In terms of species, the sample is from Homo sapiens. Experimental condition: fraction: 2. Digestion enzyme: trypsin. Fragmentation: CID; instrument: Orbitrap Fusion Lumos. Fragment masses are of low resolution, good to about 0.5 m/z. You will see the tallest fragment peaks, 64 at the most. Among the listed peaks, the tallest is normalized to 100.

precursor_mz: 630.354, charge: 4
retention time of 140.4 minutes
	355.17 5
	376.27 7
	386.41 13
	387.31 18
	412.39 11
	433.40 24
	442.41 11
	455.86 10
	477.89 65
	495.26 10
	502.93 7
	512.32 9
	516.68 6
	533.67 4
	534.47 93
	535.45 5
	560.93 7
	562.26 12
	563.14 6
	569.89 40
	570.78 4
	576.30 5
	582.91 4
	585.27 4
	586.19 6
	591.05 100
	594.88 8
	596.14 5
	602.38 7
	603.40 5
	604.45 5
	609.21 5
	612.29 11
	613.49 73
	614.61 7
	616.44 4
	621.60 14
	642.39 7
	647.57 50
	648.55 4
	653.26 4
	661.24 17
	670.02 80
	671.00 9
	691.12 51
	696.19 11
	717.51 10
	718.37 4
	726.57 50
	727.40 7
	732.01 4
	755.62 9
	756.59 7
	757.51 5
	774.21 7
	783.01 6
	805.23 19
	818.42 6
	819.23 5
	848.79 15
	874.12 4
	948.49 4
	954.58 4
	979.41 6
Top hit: (tmt)-LQNGLQALLISDLSNM(ox)EGK(tmt)
Estimated confidence: 99%
Mods: a TMT 6/10/11-plex tag on the N-terminus, oxidation on M16 and a TMT 6/10/11-plex tag on K19
Molecular formula: C103[13C]8H190N26[15N]2O35S
Theoretical neutral mass: 2517.3878 Da
Share of listed intensity explained: 75%
Bond coverage: 15 of 18
Protein: Nardilysin (NRDC, O43847)
Residues: 118-136
Observed mass: 2517.387 Da
Residues the ladder does not order: L1-N3, N15-M16
Fragment annotation:
376.27  y1
433.40  y2
562.26  y3
412.39  y5(2+)
455.86  y6(2+)
512.32  y7(2+)
569.89  y8(2+)
613.49  y9(2+)
670.02  y10(2+)
726.57  y11(2+)
783.01  y12(2+)
818.42  y13(2+)
585.27  b3
642.39  b4
755.62  b5
442.41  b6(2+)
954.58  b7
477.89  b7(2+)
534.47  b8(2+)
591.05  b9(2+)
647.57  b10(2+)
691.12  b11(2+)
805.23  b13(2+)
848.79  b14(2+)
717.51  y11-H2O(2+)
563.14  y3+i